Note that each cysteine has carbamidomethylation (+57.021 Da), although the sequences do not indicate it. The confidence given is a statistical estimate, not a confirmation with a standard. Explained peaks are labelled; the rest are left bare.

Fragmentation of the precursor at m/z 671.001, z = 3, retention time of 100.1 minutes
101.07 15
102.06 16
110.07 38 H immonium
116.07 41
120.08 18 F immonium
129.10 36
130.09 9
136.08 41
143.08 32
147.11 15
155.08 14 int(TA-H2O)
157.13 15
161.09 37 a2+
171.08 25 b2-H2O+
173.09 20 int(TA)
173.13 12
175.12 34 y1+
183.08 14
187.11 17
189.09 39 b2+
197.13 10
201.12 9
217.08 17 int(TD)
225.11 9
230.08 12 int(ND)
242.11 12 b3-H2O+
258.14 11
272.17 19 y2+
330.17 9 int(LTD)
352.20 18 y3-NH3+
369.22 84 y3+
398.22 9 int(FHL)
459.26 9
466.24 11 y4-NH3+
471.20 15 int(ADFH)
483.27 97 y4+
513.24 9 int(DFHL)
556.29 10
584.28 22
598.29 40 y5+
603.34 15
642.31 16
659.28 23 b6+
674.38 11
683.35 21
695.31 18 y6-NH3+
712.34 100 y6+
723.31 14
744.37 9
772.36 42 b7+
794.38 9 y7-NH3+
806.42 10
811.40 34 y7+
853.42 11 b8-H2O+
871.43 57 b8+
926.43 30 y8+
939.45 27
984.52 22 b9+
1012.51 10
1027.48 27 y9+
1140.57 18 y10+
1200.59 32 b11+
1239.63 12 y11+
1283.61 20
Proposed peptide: STADFHLVLTDVNDNPPR (confident, 99%)
Formula: C87H135N25O30
Theoretical neutral mass: 2009.9807 Da
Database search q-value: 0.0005
Protein match: Cadherin-17 (Cdh17, Q9R100)
Protein's organism: Mus musculus
Observed mass: 2009.981 Da

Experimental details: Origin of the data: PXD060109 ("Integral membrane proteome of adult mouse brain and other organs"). This sample is of Mus musculus origin. The sample: genotype: wild type; material: intestine; extract: integral membrane fraction (carbonate-extracted); time: adult. Digestion: trypsin.